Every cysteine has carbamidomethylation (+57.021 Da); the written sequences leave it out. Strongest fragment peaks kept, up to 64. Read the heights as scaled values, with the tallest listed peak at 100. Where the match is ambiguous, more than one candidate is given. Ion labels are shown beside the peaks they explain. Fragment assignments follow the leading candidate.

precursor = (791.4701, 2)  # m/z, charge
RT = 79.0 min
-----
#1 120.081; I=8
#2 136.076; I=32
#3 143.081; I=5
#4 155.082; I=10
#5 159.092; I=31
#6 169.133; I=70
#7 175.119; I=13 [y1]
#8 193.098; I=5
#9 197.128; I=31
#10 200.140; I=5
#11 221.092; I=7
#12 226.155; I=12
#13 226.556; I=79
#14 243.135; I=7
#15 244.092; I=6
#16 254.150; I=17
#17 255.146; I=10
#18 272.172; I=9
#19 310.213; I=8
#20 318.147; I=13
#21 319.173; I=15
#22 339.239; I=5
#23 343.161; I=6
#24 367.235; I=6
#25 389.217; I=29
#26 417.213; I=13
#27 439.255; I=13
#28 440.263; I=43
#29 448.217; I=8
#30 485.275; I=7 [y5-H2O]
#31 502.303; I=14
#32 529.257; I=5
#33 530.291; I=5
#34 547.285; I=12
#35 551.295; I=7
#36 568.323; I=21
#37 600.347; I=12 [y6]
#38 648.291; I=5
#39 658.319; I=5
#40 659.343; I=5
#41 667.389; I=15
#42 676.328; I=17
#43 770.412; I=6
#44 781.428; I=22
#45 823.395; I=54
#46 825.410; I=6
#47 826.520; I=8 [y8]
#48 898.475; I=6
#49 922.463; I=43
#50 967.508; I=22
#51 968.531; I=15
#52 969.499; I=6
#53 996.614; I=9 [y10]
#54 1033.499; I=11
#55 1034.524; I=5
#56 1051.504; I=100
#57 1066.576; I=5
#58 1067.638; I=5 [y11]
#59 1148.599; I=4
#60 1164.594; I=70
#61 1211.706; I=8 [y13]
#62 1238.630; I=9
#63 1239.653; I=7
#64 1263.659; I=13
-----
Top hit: VGTLGSAGILIPGVTAR (90%)
PTMs: none
Chemical formula: C70H124N20O21
Mass error: +0.4 ppm
Share of listed intensity explained: 6%
Bonds covered: 6 of 16
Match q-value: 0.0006
Order not shown by the fragments: V1-L4, G5-S6, G8-I9, P12-A16
Probable second peptide in the scan: YGPVIEVFEVEGSR, charge 2, m/z 790.90; its peaks: b2 221.092, b3 318.147, y3 319.173, b4 417.213, y4 448.217, y5 547.285, b6 659.343, y6 676.328, y7 823.395, y8 922.463, b9 1034.524, y9 1051.504, y10 1164.594, y11 1263.659

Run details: In terms of species, the sample is from Fomitopsis pinicola. The protease used was trypsin. The measurements were made on Orbitrap Exploris 480.